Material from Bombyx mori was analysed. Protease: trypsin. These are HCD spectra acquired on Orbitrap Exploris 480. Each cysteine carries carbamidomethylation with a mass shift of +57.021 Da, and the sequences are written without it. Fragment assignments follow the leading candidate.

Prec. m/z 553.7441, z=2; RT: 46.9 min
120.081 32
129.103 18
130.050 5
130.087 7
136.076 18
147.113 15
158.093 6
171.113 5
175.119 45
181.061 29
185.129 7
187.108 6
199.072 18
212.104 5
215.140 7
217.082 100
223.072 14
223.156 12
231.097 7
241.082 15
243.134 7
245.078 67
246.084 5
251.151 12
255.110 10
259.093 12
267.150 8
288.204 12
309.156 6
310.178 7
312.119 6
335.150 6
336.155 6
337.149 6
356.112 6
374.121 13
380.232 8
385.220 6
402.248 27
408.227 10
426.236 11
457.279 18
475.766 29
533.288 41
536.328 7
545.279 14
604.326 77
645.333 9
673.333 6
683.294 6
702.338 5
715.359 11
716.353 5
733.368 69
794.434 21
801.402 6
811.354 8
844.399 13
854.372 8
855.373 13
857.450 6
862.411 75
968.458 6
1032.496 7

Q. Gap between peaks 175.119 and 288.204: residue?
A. gap=113.085; residue=leucine or isoleucine (L/I); residue mass=113.084

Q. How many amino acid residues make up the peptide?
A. It has 9 residues.

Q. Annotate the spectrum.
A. 217.082 a2, 604.326 y5, 862.411 y7, 733.368 y6, 245.078 b2, 175.119 y1, 533.288 y4, 402.248 y3, 241.082 internal EE-H2O, 844.399 y7-H2O, 374.121 b3, 288.204 y2, 259.093 internal EE, 715.359 y6-H2O, 267.150 y4++, 231.097 internal EE-CO, 158.093 y1-NH3, 385.220 y3-NH3, 356.112 b3-H2O

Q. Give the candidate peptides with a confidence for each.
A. DEEEAMNLR
ID confidence: very high